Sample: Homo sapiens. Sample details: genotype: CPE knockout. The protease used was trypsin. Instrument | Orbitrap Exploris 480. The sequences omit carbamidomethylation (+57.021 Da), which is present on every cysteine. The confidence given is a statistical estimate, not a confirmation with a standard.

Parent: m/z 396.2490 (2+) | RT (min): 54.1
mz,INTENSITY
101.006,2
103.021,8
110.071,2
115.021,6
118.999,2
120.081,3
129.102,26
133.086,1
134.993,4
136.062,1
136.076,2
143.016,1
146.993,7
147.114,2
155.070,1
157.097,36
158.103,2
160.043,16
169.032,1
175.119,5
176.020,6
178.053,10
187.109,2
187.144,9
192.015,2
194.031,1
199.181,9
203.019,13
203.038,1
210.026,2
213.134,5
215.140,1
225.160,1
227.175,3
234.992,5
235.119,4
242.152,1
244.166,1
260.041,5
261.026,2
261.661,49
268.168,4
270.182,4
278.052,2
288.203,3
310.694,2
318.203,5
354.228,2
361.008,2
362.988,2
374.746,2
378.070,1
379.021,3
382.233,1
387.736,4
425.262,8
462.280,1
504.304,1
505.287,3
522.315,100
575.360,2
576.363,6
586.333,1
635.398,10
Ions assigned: immonium H (110.071) | a2 (129.102) | b2 (157.097) | b2 iso1 (158.103) | y1 (175.119) | y4^2+ (261.661) | internal GLP (268.168) | b3 (270.182) | y5^2+ (318.203) | prec-NH3^2+ (387.736) | y3 (425.262) | y4-H2O (504.304) | y4-NH3 (505.287) | y4 (522.315) | y5 (635.398)
Candidates:
  VGLPLHR, 75%